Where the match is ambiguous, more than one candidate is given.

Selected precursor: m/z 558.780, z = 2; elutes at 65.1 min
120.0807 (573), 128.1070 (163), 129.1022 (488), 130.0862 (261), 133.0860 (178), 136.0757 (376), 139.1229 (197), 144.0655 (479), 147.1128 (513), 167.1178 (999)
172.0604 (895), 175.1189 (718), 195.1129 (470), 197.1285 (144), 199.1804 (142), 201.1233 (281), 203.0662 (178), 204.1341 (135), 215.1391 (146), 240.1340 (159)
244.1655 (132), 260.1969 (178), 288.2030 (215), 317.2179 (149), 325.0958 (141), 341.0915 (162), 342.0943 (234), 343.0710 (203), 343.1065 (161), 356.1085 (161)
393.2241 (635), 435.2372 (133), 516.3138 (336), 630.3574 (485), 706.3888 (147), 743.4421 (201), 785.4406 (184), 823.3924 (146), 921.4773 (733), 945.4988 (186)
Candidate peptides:
1. (ac)-ESDLNGAQIK, 85%
Formula: C46H77N13O19 | Explained intensity: 34% | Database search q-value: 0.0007 | Protein match: Lamin-B1 (LMNB1, P20700) | Location: 125-134 | Organism: Homo sapiens | Observed mass: 1115.545 Da
Ions assigned:
mz,ion
172.0604,b1
147.1128,y1
129.1022,y1-H2O
630.3574,y6
144.0655,a1
516.3138,y5
130.0862,y1-NH3
743.4421,y7
945.4988,y9
260.1969,y2
356.1085,b3-H2O

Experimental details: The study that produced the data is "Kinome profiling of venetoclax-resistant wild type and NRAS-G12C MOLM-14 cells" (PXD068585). Sample: Homo sapiens. Recorded for this sample: strain: MOLM-14; material: cells; genotype: NRAS G12C; extract: multiplexed kinase inhibitor bead enrichment. Enzyme used for proteolysis: trypsin. Data were collected with HCD fragmentation on Q Exactive HF.